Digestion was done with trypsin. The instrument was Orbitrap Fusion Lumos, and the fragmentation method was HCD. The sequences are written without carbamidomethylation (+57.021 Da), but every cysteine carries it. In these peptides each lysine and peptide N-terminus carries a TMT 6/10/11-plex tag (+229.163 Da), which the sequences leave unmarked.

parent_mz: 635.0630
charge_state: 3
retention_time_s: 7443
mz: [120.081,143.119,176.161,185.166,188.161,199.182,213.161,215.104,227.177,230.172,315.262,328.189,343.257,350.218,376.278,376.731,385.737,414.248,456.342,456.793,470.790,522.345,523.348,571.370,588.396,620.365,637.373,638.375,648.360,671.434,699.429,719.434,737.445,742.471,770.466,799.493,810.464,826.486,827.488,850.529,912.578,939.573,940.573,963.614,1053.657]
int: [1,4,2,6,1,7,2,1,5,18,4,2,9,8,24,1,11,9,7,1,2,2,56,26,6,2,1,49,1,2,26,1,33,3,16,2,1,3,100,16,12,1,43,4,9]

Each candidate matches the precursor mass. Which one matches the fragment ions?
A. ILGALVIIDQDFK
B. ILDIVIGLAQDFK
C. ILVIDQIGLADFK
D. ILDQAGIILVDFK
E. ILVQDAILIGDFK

Answer: D
Ion matches (b and y): 5 for A, 6 for B, 5 for C, 14 for D and 5 for E.

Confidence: 0.99
Explained peaks: 120.081 imm(F), 185.166 internal LV-CO, 199.182 internal II-CO, 213.161 internal LV, 215.104 internal VD, 227.177 internal II, 230.172 intact tag, 315.262 a1, 328.189 internal LVD, 343.257 b1, 376.278 y1, 456.342 b2, 523.348 y2, 571.370 b3, 620.365 y3-H2O, 638.375 y3, 671.434 a4, 699.429 b4, 719.434 y4-H2O, 737.445 y4, 742.471 a5, 770.466 b5, 799.493 a6, 810.464 b6-NH3, 827.488 b6, 850.529 y5, 912.578 a7, 940.573 b7, 963.614 y6, 1053.657 b8